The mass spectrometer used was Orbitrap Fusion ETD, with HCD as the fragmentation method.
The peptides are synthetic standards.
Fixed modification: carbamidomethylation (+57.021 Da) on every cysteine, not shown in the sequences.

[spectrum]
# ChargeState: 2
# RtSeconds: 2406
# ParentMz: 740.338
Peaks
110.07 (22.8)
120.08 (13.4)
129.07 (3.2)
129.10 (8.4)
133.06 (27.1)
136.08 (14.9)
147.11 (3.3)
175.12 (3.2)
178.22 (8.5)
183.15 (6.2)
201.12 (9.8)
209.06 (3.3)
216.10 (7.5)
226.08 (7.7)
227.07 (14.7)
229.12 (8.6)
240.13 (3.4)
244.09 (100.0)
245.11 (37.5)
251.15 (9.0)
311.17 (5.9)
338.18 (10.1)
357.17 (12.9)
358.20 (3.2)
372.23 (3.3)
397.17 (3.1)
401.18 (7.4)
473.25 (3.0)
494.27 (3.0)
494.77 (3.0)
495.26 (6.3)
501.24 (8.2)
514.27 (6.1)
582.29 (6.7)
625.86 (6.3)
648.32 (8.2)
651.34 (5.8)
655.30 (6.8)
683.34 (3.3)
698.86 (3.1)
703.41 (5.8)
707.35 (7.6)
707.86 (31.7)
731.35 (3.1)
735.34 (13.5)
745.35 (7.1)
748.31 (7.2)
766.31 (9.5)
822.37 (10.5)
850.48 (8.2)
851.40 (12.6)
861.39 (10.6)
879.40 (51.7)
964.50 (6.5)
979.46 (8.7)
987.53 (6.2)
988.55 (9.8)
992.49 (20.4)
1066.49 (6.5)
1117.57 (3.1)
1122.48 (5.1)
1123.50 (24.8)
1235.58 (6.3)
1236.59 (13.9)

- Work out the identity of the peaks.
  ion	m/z
imm. H	110.07
imm. F	120.08
imm. Y	136.08
a2	216.10
b2-H2O	226.08
b2-NH3	227.07
b2	244.09
y2	245.11
int HL	251.15
int SHL	338.18
b3	357.17
y3	358.20
b4-NH3	397.17
y4	495.26
b5	501.24
y5	582.29
precursor-H2O 2+	731.35
b7	735.34
y6	745.35
y8	979.46
y9	1066.49
b10	1122.48
y10	1123.50
b11	1235.58
y11	1236.59

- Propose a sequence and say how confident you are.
  DQLGSSFYSHLPE
Probability: 0.99

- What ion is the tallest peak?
  The annotation at m/z 244.09 is b2, which stands for the first 2 residues (DQ), charge 1+.